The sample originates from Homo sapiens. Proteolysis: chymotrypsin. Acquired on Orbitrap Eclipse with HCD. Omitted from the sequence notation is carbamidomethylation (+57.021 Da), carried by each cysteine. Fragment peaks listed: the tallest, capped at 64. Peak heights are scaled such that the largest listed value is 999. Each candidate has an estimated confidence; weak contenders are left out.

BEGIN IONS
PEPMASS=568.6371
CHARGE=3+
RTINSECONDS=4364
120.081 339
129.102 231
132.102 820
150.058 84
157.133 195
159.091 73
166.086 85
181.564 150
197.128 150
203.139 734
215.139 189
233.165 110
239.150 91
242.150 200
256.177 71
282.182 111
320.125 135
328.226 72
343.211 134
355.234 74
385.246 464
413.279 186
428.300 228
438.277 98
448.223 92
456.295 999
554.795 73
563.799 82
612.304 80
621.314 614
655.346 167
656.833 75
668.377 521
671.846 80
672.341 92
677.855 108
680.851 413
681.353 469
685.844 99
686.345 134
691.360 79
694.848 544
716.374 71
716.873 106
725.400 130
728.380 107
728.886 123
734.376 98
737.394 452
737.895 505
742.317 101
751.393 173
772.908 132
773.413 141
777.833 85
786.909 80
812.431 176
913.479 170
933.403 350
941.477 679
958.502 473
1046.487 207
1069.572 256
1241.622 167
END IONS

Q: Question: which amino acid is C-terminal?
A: Residue: leucine or isoleucine (L/I).

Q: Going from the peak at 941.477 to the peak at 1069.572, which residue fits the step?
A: Delta = 128.095; match: lysine (K) (residue mass 128.095).

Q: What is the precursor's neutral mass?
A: In daltons, 1702.889, from (m/z − 1.00728) × 3.

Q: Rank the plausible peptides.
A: VRSIPDGSEKGDFIAL - 0.99

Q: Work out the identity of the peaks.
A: y1 at 132.102, y2 at 203.139, y13²⁺ at 681.353, b2 at 256.177, b3 at 343.211, b4 at 456.295, b6 at 668.377, b7 at 725.400, b8 at 812.431, b9 at 941.477, b10 at 1069.572, b11²⁺ at 563.799, b12 at 1241.622, b12²⁺ at 621.314, b13²⁺ at 694.848, b14²⁺ at 751.393, b15²⁺ at 786.909, y13-H2O²⁺ at 672.341, b2-NH3 at 239.150, b2-NH3²⁺ at 120.081, b11-H2O²⁺ at 554.795, b12-H2O²⁺ at 612.304, b13-H2O²⁺ at 685.844, a4 at 428.300, a9 at 913.479, GDF internal at 320.125, KGDF internal at 448.223, b13-H2O²⁺ 13C at 686.345

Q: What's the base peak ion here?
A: m/z 456.295 is b4: the first 4 residues (VRSI), charge 1+.

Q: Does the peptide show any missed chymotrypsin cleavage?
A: Total missed: 1 (after F13).